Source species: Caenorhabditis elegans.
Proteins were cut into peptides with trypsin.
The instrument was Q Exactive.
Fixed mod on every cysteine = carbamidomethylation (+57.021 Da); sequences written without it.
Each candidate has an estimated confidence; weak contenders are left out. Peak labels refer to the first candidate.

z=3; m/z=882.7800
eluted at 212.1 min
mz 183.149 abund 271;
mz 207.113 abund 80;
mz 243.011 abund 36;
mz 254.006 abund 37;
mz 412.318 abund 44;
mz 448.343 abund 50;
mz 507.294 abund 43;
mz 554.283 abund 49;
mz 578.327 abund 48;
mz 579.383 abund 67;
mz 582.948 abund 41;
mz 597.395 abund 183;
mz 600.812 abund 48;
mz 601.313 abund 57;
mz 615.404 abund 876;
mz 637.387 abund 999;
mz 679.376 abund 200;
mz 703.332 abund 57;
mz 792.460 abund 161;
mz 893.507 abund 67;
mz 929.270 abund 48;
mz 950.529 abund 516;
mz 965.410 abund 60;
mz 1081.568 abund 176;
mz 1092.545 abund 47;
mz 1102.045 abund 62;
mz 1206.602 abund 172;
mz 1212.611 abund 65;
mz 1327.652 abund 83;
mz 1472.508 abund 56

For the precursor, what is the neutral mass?
Computed: 2645.318 Da. Method: (m/z − 1.00728) × 3.

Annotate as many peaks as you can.
mz,ion
507.294,y4+
578.327,y5+
679.376,y6+
792.460,y7+
893.507,y8+
950.529,y9+
1081.568,y10+
1212.611,y11+
703.332,b6+
1206.602,b10+
1092.545,y19-H2O++
207.113,a2+

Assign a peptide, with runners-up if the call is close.
FSPIEEEFKVIDMMGTLTANFVK
Confidence: secure, 99%

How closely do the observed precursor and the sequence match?
By calculation the m/z is 882.7780, which means an error of +2.3 ppm.

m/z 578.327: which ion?
What appears at m/z 578.327 is y5+, namely the last 5 residues (ANFVK), charge 1+.

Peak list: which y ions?
y4, y5, y6, y7, y8, y9, y10 and y11.

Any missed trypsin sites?
1 in total, after K9.